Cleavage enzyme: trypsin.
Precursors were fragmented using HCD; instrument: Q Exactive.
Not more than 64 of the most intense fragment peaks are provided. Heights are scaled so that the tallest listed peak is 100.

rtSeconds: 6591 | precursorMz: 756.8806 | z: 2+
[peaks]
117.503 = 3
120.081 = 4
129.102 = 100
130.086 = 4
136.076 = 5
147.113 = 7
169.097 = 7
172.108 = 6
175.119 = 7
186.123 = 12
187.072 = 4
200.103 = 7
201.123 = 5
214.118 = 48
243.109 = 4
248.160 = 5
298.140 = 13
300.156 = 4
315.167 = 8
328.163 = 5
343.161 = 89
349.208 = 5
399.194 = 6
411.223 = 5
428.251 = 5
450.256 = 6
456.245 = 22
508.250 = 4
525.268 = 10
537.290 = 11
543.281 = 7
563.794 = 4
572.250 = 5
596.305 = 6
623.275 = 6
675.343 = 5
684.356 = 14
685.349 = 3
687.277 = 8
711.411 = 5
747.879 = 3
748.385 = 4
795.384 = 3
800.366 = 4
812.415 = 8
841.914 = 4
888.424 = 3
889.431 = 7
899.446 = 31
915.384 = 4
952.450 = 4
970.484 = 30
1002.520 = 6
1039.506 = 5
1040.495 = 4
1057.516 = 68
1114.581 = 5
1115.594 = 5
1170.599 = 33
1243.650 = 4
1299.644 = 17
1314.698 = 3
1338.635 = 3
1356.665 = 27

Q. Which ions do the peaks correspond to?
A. 147.113 (y1), 248.160 (y2), 349.208 (y3), 450.256 (y4), 537.290 (y5), 684.356 (y6), 812.415 (y7), 899.446 (y8), 970.484 (y9), 1057.516 (y10), 1170.599 (y11), 1299.644 (y12), 1356.665 (y13), 214.118 (b2), 343.161 (b3), 456.245 (b4), 543.281 (b5), 130.086 (y1-NH3), 795.384 (y7-NH3), 1039.506 (y10-H2O), 1040.495 (y10-NH3), 525.268 (b5-H2O), 596.305 (b6-H2O), 129.102 (a1), 186.123 (a2), 315.167 (a3), 428.251 (a4), 747.879 (prec-H2O++), 187.072 (int. GE), 201.123 (int. LS), 300.156 (int. GEL), 120.081 (imm F), 748.385 (prec-H2O++ isotope)

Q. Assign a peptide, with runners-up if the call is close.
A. [+57.0215]-VGELSASQFSTTTK, probability 0.90

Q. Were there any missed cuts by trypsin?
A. No, none.